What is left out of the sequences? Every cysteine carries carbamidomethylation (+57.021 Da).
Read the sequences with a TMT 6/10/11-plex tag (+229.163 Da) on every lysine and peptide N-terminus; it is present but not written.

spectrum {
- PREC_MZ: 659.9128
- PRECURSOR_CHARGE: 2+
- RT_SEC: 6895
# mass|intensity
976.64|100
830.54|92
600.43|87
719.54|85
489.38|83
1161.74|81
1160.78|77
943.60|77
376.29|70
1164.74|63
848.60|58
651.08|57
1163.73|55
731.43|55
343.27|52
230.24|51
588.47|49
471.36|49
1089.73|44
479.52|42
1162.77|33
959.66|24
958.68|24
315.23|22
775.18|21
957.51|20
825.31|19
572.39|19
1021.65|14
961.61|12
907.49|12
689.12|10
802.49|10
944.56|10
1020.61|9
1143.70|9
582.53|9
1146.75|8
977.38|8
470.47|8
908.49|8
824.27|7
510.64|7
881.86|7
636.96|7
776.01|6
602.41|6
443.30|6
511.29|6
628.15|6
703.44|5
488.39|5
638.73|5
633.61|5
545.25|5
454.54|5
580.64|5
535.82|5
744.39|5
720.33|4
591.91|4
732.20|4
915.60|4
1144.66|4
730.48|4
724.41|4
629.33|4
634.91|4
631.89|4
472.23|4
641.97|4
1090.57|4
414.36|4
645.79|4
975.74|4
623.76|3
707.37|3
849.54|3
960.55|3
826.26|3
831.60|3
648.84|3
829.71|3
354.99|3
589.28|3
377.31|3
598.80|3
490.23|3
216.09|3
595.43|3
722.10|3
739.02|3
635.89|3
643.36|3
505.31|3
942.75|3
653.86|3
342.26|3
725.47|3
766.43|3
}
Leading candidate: LQEMVLK
Assignment confidence: 99%
Modifications: only the fixed ones | Calculated monoisotopic mass: 1317.8096 Da | Bond coverage: 6 of 6 | Source protein: Vacuolar protein sorting-associated protein 37B (VPS37B, Q9H9H4) | Residues: 159-165 | Taxon: Homo sapiens | Stretches of unproven order: none
Peak identities: 376.29 y1; 489.38 y2; 588.47 y3; 719.54 y4; 848.60 y5; 976.64 y6; 343.27 b1; 471.36 b2; 600.43 b3; 731.43 b4; 830.54 b5; 943.60 b6; 958.68 y6-H2O; 959.66 y6-NH3; 582.53 b3-H2O; 315.23 a1; 443.30 a2; 572.39 a3; 703.44 a4; 802.49 a5; 915.60 a6; 651.08 precursor-H2O²⁺; 377.31 y1 isotope; 472.23 b2 isotope; 490.23 y2 isotope; 589.28 y3 isotope; 849.54 y5 isotope; 944.56 b6 isotope; 960.55 y6-NH3 isotope

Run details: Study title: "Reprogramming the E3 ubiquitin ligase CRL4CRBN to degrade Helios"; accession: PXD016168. Species: Homo sapiens. Urea lysis, reduction/alkylation, methanol/chloroform precipitation, LysC/trypsin digestion, TMT 11-plex labelling, high-pH reversed-phase fractionation into 24 pooled fractions; nanoLC 190 min gradient on Orbitrap Fusion Lumos. The sample: run type: fraction series; strain: Jurkat; material: cells; health: T-cell acute lymphoblastic leukemia cell line; time: 4 hours; tmt channels: vehicle (DMSO) x3, ALV1 1 µM, ALV2 1 µM; fraction: 16. Digestion: trypsin. Measured on Orbitrap Fusion Lumos (CID). Fragment m/z values are accurate only to about 0.5.